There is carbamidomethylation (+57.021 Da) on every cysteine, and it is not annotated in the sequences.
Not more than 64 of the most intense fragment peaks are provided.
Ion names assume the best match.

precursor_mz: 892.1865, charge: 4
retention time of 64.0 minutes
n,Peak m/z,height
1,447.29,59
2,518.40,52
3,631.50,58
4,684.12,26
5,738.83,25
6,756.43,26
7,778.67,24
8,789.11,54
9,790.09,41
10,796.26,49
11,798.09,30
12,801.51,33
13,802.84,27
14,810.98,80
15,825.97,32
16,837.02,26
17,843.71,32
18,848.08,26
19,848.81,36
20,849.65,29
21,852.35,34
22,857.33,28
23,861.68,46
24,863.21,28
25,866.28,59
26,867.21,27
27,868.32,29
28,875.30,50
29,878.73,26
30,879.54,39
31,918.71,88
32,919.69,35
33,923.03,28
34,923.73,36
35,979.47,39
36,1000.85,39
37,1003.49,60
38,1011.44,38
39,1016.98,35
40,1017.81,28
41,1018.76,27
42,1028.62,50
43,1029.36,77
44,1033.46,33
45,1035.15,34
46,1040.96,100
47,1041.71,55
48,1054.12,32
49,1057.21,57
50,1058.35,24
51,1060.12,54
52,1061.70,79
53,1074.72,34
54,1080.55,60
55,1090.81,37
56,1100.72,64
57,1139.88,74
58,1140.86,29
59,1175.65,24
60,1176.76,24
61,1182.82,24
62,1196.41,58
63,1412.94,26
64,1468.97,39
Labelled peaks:
m/z 447.29: y4
m/z 518.40: y5
m/z 631.50: y6
m/z 801.51: y8
m/z 1003.49: y10
m/z 1074.72: y11
m/z 1175.65: y12
m/z 861.68: y18++
m/z 918.71: y20++
m/z 866.28: b18++
m/z 923.03: b20++
m/z 1033.46: b22++
m/z 1061.70: b23++
m/z 1139.88: b25++
m/z 1196.41: b26++
Likeliest peptide: GVSVSSAR[+14.0157]FVSSSSSGAYGGGYGGVLTASDGLLAGNEK (confidence 0.90)
Modifications: methylation on R8
Formula: C152H241N43O56
Explained intensity: 29%
Bonds covered: 12 of 37
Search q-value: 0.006
Source protein: Keratin, type I cytoskeletal 19 (KRT19, P08727)
Precursor neutral mass: 3564.717 Da
Residues the ladder does not order: G1-Y18, G21-Y22, G24-V25, S29-D30, G31-L32, G35-K38

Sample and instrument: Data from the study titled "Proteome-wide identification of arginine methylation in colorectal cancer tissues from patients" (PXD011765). The sample material stems from Homo sapiens. Pooled tumour tissue lysed in urea, reduced, alkylated, trypsin digested, C18 desalted; PTMScan MMA or ADMA motif antibody enrichment; nanoLC C18 120-min gradient, LTQ Orbitrap Velos top-20 data-dependent CID. Recorded for this sample: material: colon tumour tissue, pooled from 10 patients; clinical group: colorectal cancer stage II and III. Digest: trypsin. The instrument was LTQ Orbitrap Velos, and the fragmentation method was CID. Expect fragment mass errors of up to 0.5 m/z.